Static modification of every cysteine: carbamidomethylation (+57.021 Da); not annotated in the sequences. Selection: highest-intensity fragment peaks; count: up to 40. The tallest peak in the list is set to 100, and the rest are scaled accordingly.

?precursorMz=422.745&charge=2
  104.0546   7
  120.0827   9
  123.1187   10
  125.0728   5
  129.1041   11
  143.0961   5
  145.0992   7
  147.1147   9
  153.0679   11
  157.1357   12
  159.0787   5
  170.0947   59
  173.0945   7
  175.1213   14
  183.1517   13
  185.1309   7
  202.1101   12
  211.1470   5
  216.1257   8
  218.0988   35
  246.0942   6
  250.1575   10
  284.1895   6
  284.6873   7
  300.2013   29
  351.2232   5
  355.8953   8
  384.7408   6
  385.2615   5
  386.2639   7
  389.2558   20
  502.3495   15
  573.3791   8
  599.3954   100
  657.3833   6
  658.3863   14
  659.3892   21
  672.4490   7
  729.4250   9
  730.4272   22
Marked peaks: 175.1213 is y1 +R, 389.2558 is y3 +TI, 599.3954 is y5 +PI, 300.2013 is y5^2, 246.0942 is b2 +NM, 218.0988 is a2, 183.1517 is int(PI-CO), 211.1470 is int(PI), 104.0546 is M immonium
Peptide: NMPITIR
Match confidence: 95%
Elemental formula: C36H65N11O10S
Theoretical neutral mass: 843.4637 Da
Backbone bonds with an ion: 3 of 6
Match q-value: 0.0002
From protein: Alpha-ketoacid dehydrogenase subunit beta (CKN69_11245, A0A2R8A1G3)
Protein positions: 110-116
Order not shown by the fragments: N1-M2, P3-I4, T5-I6

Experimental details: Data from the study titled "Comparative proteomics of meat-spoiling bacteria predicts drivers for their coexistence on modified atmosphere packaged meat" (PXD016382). Sample conditions: material: bacterial cells; medium: meat simulation medium; time: exponential growth phase. Proteolysis: trypsin. Fragmentation was carried out by HCD, with Q Exactive HF-X as the instrument.